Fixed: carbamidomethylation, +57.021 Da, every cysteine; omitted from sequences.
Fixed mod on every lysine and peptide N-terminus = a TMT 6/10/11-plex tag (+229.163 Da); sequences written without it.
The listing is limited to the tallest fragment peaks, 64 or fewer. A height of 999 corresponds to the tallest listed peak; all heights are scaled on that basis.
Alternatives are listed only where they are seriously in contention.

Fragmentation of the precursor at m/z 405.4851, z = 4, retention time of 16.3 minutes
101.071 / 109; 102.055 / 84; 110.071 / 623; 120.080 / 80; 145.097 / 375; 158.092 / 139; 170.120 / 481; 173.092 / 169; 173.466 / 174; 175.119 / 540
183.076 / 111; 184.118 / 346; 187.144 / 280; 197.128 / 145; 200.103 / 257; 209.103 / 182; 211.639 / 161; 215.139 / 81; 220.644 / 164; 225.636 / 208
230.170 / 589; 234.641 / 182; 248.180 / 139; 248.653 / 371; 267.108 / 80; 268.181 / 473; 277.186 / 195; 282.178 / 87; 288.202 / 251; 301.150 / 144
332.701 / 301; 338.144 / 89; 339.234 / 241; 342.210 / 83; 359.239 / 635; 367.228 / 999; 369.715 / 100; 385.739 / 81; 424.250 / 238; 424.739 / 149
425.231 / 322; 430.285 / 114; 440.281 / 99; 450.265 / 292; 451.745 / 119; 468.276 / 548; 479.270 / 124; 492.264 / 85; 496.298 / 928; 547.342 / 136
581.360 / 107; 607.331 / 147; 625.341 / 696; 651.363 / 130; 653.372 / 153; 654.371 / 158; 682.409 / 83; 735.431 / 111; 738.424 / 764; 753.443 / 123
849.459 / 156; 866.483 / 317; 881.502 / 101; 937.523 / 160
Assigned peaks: 175.12 (y1 +R); 288.20 (y2 +I); 359.24 (y3 +A); 496.30 (y4 +H); 248.65 (y4²⁺); 625.34 (y5 +E); 738.42 (y6 +L); 369.72 (y6²⁺); 866.48 (y7 +Q); 937.52 (y8 +A); 367.23 (b1 +H); 184.12 (b1²⁺); 468.28 (b2 +T); 234.64 (b2²⁺); 581.36 (b3 +L); 682.41 (b4 +T); 753.44 (b5 +A); 881.50 (b6 +Q); 158.09 (y1-NH3); 342.21 (y3-NH3); 479.27 (y4-NH3); 607.33 (y5-H2O); 849.46 (y7-NH3); 424.74 (y7-H2O²⁺); 425.23 (y7-NH3²⁺); 450.27 (b2-H2O); 225.64 (b2-H2O²⁺); 282.18 (b3-H2O²⁺); 332.70 (b4-H2O²⁺); 735.43 (b5-H2O); 339.23 (a1); 440.28 (a2); 145.10 (internal-TA-CO); 173.09 (internal-TA); 187.14 (internal-TL-CO); 197.13 (internal-TL-H2O); 200.10 (internal-AQ); 209.10 (internal-HA); 215.14 (internal-TL); 267.11 (internal-EH); 301.15 (internal-TAQ); 338.14 (internal-EHA); 101.07 (immonium Q); 102.06 (immonium E); 110.07 (immonium H); 230.17 (tag ion)
Putative peptide: HTLTAQLEHAIR
ID confidence: high, 99%
Could also be: none in contention
Chemical formula: C68[13C]4H120N21[15N]O20 | Error: -2.5 ppm | Backbone bonds with an ion: 11 of 11 | Species: Chaetomium thermophilum | Order not fixed by the main ion series: none

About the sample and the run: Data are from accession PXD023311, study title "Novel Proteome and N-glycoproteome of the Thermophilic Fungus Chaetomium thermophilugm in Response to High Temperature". Material from Thermochaetoides thermophila was analysed. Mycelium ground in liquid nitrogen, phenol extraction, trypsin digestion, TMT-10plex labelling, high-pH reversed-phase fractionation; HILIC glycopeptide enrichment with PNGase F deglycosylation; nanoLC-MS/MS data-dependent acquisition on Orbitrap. Sample details: strain: CGMCC 3.17990; material: mycelium; medium: CCM medium; time: 3 days growth; temperature: 30, 50 and 55 °C mixed in one TMT set; fraction: 13. Cleaved with trypsin. For these measurements the instrument was Q Exactive Plus and fragmentation was done by HCD.